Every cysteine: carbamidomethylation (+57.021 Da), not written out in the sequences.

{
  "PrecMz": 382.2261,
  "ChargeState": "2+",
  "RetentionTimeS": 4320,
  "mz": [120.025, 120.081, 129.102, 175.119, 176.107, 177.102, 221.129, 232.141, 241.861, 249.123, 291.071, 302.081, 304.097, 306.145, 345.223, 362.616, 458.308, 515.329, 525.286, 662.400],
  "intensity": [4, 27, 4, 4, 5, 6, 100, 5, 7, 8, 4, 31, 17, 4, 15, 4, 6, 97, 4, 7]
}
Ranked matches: {"TFGILGR": "confident, 99%"}
Modifications: none
Monoisotopic mass: 762.4388 Da
Mass error: -1.5 ppm
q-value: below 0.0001
Residues the ladder does not order: none
Fragment matches: 175.12 (y1); 232.14 (y2); 345.22 (y3); 458.31 (y4); 515.33 (y5); 662.40 (y6); 249.12 (b2); 306.15 (b3); 221.13 (a2); 120.08 (imm F)

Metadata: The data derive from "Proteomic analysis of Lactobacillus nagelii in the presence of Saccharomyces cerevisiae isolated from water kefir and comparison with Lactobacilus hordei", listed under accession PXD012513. Sample details: organism: Liquorilactobacillus hordei; strain: TMW 1.1822; material: whole culture cells; treatment: none (single culture); time: 10 hour; medium: water kefir medium. The proteins were cleaved with trypsin. Which instrument and fragmentation? Q Exactive HF and HCD.